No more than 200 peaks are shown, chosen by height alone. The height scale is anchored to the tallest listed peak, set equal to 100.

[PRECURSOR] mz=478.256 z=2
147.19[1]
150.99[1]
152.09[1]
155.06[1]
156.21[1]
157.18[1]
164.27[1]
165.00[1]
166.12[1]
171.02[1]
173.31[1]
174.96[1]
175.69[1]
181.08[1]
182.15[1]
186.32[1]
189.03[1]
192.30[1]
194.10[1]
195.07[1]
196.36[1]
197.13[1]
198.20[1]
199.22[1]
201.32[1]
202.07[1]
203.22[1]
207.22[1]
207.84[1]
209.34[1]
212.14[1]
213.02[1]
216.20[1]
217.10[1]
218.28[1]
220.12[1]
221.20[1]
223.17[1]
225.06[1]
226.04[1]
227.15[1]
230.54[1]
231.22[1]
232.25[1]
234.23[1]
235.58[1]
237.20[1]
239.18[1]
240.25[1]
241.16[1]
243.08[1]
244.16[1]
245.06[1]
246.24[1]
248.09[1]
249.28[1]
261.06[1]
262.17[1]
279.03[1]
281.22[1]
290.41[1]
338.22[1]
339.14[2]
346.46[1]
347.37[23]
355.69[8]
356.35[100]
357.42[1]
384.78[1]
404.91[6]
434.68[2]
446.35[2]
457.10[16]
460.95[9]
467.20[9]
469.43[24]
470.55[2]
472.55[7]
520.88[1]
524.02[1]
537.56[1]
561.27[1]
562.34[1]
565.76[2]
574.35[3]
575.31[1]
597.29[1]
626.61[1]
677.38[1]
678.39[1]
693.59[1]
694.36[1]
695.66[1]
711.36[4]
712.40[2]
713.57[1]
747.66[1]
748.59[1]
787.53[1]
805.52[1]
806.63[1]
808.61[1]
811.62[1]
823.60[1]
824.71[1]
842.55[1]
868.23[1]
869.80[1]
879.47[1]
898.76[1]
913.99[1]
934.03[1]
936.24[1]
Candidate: FPHSAHQK[Label:2H(4)]
ID confidence: 99%
Monoisotopic mass: 954.4974 Da
Share of listed intensity explained: 64%
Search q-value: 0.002
From protein: Large ribosomal subunit protein eL14 (RPL14, P50914)
Position in protein: 64-71
Species: Homo sapiens
Order taken from the database: S4-K8
Peak labels: y6^2+ at 356.35 | precursor-18^2+ at 469.43 | y6-18^2+ at 347.37 | y7^2+ at 404.91 | y6 at 711.36 | y5 at 574.35 | y6 13C at 712.40 | y5 13C at 575.31

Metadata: The sample was taken from Homo sapiens. The digestion used trypsin. Acquisition was done on LTQ Orbitrap Elite. Fragment masses are of low resolution, good to about 0.5 m/z.